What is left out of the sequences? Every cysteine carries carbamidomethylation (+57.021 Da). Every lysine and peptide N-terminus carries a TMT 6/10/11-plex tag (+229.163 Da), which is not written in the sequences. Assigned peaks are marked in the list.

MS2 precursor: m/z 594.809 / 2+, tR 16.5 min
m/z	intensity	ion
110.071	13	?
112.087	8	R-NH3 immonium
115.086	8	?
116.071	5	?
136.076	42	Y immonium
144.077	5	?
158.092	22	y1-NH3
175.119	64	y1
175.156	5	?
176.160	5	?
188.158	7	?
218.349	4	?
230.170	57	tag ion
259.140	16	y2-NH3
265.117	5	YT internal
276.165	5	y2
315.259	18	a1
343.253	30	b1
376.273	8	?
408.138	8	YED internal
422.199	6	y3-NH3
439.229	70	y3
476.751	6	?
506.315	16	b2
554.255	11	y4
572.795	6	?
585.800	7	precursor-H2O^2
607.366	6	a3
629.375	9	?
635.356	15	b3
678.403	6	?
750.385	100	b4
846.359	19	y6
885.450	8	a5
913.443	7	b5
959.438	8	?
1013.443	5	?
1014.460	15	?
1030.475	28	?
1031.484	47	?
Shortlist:
  LYEDYTR [99%]
Chemical formula: C51[13C]4H82N11[15N]O17; Calculated mass: 1187.6025 Da; Cleavages seen: 6 of 6; Protein match: Phosphatidylinositol 3-kinase regulatory subunit alpha (PIK3R1, A0A3Q3ACS4); Protein positions: 466-472; Species: Gallus gallus

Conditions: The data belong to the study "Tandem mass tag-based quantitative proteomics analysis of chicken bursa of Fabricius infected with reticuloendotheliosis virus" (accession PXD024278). The sample analysed here came from Gallus gallus. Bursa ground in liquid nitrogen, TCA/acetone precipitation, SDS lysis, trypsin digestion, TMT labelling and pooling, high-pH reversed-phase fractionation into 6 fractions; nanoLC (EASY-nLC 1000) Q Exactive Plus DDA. Cleaved with trypsin. Instrument: Q Exactive Plus, HCD.